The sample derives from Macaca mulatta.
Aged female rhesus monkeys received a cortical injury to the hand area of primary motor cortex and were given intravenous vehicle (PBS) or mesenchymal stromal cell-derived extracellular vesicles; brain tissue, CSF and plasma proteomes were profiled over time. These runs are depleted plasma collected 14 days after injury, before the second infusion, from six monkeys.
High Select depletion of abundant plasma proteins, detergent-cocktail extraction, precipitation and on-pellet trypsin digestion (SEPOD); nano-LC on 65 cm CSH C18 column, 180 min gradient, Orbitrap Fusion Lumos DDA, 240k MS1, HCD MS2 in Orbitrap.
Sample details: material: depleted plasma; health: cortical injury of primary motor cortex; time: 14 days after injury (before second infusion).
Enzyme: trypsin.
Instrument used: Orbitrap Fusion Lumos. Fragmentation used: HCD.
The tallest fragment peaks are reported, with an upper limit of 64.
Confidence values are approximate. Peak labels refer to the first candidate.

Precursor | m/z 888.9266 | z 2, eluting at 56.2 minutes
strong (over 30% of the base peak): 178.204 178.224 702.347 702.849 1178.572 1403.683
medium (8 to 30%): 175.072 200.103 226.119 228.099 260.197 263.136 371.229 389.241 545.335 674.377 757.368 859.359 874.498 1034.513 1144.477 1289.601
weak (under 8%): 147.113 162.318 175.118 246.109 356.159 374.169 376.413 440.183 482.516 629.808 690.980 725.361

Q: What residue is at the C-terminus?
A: It is lysine (K).

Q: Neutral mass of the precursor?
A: The calculation (m/z − 1.00728) × 2 returns 1775.839 Da.

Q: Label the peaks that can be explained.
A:
147.113	y1
260.197	y2
389.241	y3
545.335	y5
674.377	y6
874.498	y8
1034.513	y9
1178.572	y11
1403.683	y13
702.347	y13++
175.072	b2
246.109	b3
374.169	b4
371.229	y3-H2O
1289.601	y12-NH3
757.368	y14-H2O++
228.099	b3-H2O
356.159	b4-H2O
200.103	AQ internal
226.119	QP internal
702.849	y13++ iso1

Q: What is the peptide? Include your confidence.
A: SSAQPQGSC[Carbamidomethyl]SLEGVEIK (99%)

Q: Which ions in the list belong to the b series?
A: b2, b3 and b4.

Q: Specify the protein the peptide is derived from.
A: Complement C2 (C2, F6YJW2), residues 531 to 547 (not unique: other genes encoding it, 1).